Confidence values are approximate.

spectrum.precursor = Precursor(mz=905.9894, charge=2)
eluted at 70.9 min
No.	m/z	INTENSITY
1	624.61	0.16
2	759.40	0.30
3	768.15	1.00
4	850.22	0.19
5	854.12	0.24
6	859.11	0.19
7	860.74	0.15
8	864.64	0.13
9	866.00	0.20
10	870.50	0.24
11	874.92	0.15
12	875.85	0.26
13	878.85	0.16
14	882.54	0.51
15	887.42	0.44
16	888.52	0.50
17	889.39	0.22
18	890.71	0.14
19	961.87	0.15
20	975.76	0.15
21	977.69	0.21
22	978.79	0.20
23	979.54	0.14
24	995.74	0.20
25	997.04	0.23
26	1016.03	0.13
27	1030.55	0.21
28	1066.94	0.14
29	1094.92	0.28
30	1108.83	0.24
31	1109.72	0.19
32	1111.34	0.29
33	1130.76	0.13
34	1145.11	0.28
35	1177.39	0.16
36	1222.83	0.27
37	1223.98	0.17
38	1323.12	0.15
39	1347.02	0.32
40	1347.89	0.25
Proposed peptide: YLPDTLLLEEC[+57.0215]GLLR[+6.0201] - near certain
Modifications: carbamidomethylation on C11 and a heavy SILAC label on R15
Formula: C75[13C]6H133N19O25S
Monoisotopic mass: 1809.9642 Da
Precursor error: +0.0 ppm
Intensity explained: 29%
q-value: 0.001
Organism: Homo sapiens
Observed mass: 1809.964 Da
Order not fixed by the main ion series: Y1-L2, P3-D4, T5-L6, C11-R15
Annotated peaks: y5 (624.61), y7 (882.54), y8 (995.74), y9 (1108.83), y11 (1323.12), y13++ (768.15), y7-H2O (864.64), y8-H2O (977.69), y9 M+1 (1109.72)

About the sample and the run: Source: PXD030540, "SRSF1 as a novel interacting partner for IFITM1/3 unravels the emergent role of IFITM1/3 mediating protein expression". Material from Homo sapiens was analysed. Experimental condition: strain: SiHa; material: cell lysate streptavidin pull-down eluate; time: 24 h after transfection; extract: streptavidin affinity purification; silac mix: SBP-IFITM1 pull-down vs SBP-empty vector pull-down. The proteins had been digested by trypsin. The fragmentation method was CID, and the measurements were made on LTQ Orbitrap Elite. Low-resolution MS/MS; allow 0.5 m/z on fragment masses.